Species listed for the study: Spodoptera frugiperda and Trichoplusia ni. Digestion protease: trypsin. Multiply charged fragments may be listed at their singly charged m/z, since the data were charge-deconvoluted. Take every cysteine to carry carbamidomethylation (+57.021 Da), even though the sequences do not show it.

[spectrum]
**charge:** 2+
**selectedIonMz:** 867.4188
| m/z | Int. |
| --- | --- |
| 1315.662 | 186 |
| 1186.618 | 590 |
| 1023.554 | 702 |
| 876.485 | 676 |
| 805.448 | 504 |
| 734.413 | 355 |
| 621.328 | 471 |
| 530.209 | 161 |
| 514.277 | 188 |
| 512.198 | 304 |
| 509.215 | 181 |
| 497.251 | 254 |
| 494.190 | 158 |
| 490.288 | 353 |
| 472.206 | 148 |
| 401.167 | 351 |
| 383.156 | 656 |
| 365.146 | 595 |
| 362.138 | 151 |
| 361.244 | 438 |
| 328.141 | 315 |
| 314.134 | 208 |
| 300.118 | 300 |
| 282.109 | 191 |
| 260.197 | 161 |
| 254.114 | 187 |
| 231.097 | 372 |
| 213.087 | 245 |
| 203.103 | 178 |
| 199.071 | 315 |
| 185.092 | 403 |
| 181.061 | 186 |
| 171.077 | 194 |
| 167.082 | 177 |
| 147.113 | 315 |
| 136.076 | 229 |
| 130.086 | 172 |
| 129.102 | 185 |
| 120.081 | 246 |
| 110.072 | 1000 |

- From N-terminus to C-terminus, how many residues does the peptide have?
  15 amino acid residues.

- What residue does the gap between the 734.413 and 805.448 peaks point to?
  Measured gap 71.035 versus residue mass 71.037: a match to alanine (A).

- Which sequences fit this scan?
  * ESTTEYFAALMETLK - very strong, 99%

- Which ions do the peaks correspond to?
  120.081 is imm(F), 129.102 is y1-H2O, 130.086 is y1-NH3, 136.076 is imm(Y), 147.113 is y1, 185.092 is TT-H2O internal, 199.071 is b2-H2O, 203.103 is TT internal, 213.087 is TE-H2O internal, 231.097 is TE internal, 260.197 is y2, 300.118 is b3-H2O, 361.244 is y3, 362.138 is MET internal, 401.167 is b4-H2O, 490.288 is y4, 530.209 is b5-H2O, 621.328 is y5, 734.413 is y6, 805.448 is y7, 876.485 is y8, 1023.554 is y9, 1186.618 is y10, 1315.662 is y11

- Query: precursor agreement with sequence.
  The expected m/z is 867.4188, making the error +0.1 ppm.

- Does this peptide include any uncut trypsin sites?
  The peptide contains none.

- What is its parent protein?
  RRP12-like protein (LOC118274901, A0A9R0EWI9, Spodoptera frugiperda), residues 163 to 177.

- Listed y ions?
  y1, y2, y3, y4, y5, y6, y7, y8, y9, y10 and y11.